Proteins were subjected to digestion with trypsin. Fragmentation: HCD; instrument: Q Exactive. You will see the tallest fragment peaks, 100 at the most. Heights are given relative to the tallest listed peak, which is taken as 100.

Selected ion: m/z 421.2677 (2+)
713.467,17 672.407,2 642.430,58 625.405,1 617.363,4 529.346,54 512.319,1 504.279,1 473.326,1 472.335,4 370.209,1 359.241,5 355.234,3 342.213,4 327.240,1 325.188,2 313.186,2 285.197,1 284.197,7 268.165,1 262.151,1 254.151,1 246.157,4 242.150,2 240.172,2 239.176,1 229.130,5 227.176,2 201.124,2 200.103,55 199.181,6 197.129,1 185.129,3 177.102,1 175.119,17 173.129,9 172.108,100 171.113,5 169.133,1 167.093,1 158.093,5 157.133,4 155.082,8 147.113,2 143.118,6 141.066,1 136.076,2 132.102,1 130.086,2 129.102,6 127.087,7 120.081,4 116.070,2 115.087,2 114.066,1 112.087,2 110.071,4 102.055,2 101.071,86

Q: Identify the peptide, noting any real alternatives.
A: {"[+57.0215]-AAIGLLAR": 0.85, "something unlisted": 0.15}

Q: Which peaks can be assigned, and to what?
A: 101.071 -> a1, 112.087 -> immonium R-NH3, 143.118 -> internal-IG-CO, 157.133 -> internal-AI-CO, 158.093 -> y1-NH3, 171.113 -> internal-IG, 172.108 -> a2, 175.119 -> y1, 185.129 -> internal-AI, 199.181 -> internal-LL-CO, 200.103 -> b2, 227.176 -> internal-LL, 229.130 -> y2-NH3, 242.150 -> internal-AIG, 246.157 -> y2, 284.197 -> internal-IGL, 313.186 -> b3, 342.213 -> y3-NH3, 355.234 -> internal-AIGL, 359.241 -> y3, 370.209 -> b4, 512.319 -> y5-NH3, 529.346 -> y5, 625.405 -> y6-NH3, 642.430 -> y6, 713.467 -> y7